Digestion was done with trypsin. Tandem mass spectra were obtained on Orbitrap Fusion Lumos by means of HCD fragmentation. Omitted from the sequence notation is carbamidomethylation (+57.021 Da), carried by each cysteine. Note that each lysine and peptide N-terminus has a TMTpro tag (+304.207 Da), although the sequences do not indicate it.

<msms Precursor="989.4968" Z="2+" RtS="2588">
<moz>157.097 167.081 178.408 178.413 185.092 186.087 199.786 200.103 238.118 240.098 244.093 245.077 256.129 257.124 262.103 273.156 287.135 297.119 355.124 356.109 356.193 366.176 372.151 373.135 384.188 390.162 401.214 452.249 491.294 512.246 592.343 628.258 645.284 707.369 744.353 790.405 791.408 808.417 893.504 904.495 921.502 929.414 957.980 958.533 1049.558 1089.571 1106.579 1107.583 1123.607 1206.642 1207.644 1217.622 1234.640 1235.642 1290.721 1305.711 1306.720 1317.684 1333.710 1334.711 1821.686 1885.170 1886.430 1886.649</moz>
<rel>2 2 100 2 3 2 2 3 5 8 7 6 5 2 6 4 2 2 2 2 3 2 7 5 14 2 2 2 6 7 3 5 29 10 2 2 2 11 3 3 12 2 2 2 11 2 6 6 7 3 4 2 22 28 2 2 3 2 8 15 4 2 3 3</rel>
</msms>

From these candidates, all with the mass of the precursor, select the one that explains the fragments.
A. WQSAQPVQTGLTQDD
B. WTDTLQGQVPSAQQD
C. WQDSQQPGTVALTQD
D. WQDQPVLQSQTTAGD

B, i.e. WTDTLQGQVPSAQQD. Matched b and y ions by option: 1 for A, 13 for B, 2 for C and 2 for D.

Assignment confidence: secure, 99%
Fragment ions: {"internal-PSA-H2O": 238.118, "y2-H2O": 244.093, "y2-NH3": 245.077, "internal-PSA": 256.129, "y2": 262.103, "internal-SAQ": 287.135, "y3-H2O": 372.151, "y3-NH3": 373.135, "internal-PSAQ": 384.188, "y3": 390.162, "b1": 491.294, "internal-PSAQQ": 512.246, "b2": 592.343, "y6-NH3": 628.258, "y6": 645.284, "b3": 707.369, "y7": 744.353, "b4-H2O": 790.405, "b4": 808.417, "a5": 893.504, "b5": 921.502, "b6": 1049.558, "b7": 1106.579, "b7 isotope": 1107.583, "a8": 1206.642, "a8 isotope": 1207.644, "b8-NH3": 1217.622, "b8": 1234.640, "b8 isotope": 1235.642, "a9": 1305.711, "a9 isotope": 1306.720, "b9": 1333.710}